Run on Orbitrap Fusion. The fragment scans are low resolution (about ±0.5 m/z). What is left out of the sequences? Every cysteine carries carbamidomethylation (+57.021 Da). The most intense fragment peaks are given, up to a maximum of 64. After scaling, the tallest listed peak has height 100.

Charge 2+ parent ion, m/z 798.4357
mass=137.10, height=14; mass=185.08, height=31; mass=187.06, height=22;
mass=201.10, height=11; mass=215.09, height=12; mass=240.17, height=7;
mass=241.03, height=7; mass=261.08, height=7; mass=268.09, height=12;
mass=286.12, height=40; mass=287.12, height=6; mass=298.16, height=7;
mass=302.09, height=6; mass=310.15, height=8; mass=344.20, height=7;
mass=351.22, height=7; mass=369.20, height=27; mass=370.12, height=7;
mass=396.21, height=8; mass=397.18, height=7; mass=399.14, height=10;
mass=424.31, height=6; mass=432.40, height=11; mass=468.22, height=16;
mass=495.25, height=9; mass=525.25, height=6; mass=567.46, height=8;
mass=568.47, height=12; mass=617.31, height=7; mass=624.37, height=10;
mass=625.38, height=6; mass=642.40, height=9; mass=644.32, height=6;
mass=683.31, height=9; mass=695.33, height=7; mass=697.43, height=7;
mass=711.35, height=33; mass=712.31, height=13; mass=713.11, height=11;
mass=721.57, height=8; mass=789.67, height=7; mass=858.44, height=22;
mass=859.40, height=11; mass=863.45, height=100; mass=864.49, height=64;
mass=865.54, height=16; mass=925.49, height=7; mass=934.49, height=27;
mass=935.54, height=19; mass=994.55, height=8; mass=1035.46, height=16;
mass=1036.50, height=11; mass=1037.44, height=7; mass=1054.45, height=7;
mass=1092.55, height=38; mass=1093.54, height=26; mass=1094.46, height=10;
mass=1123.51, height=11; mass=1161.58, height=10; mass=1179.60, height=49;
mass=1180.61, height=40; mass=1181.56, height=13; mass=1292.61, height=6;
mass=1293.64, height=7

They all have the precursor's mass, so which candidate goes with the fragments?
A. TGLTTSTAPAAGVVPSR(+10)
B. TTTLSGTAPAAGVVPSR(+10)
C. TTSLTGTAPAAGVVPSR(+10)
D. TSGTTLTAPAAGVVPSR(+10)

Answer: B
Matched b and y ions stand at 10 for A, 14 for B, 12 for C and 11 for D.

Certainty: 0.99
What each peak is: y9 at 863.45; y9 isotope at 864.49; y13 at 1179.60; y13 isotope at 1180.61; b3-H2O at 286.12; y12 at 1092.55; y1 at 185.08; y3 at 369.20; y10 at 934.49; y12 isotope at 1093.54; y10 isotope at 935.54; y4 at 468.22; y11 at 1035.46; y9++ at 432.40; y11 isotope at 1036.50; y6 at 624.37; y13-H2O at 1161.58; b4-H2O at 399.14; y5 at 567.46; y3-H2O at 351.22; y7 at 695.33; y3 isotope at 370.12; y15++ at 697.43; y14 at 1292.61; b7-H2O at 644.32